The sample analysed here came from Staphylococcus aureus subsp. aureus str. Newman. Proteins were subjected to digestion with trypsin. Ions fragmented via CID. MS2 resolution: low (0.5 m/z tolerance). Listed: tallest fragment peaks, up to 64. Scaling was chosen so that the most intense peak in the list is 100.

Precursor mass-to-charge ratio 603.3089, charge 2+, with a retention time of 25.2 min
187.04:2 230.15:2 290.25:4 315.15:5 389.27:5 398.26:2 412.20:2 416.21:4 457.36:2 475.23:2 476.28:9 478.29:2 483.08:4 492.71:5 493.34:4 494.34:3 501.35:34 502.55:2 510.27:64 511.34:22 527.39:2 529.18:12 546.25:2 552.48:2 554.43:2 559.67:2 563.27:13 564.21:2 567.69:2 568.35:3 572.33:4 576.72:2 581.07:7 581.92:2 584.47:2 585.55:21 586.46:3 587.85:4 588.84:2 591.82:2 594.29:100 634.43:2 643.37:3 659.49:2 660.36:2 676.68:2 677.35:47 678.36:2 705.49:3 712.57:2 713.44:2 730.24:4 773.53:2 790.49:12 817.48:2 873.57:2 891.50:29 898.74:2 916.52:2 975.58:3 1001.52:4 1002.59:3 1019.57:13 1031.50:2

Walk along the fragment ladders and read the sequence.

From precursor m/z 603.3089 and charge 2+, the neutral mass comes to 1204.603 Da.

Take water plus a proton (19.018) as the start and read the y series from the C-terminus:
y2 290.25: +271.23 = possibly D + R
y3 389.27: +99.02 = V
y4 476.28: +87.01 = S
y5 563.27: +86.99 = S
y6 677.35: +114.08 = N
y7 790.49: +113.14 = L/I
y8 891.50: +101.01 = T
y9 1019.57: +128.07 = K/Q
End of the y ladder to MH+: 186.04 = possibly W, or A + D, or E + G, or S + V

b ladder (N-terminus first), start = proton (1.007):
b 315.15: +314.14 = possibly K/Q + W
b 416.21: +101.06 = T
b 529.18: +112.97 = L/I
b 643.37: +114.19 = N
b 817.48: +174.11 = maybe S + S
b 916.52: +99.04 = V
b 1031.50: +114.98 = D
From: last b ion; to: whole peptide (MH+ - H2O); difference: 156.10 = R

Reading, N- to C-terminus: <gap 186.04>(K/Q)TLNSSVDR (unresolved stretches are given as masses). Any L could be I.

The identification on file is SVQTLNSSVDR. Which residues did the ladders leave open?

186.04: SV, 186.100 by calculation
Its calculated mass is 1204.605 Da, and the precursor gives 1204.603.

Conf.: 99%
Peak assignments: 290.25 y2, 389.27 y3, 476.28 y4, 563.27 y5, 677.35 y6, 790.49 y7, 891.50 y8, 1019.57 y9, 510.27 y9++, 315.15 b3, 416.21 b4, 529.18 b5, 643.37 b6, 817.48 b8, 916.52 b9, 1031.50 b10, 546.25 y5-NH3, 660.36 y6-NH3, 1001.52 y9-H2O, 398.26 b4-H2O, 501.35 y9-H2O++ or a5, 594.29 precursor-H2O++, 564.21 y5 iso1, 678.36 y6 iso1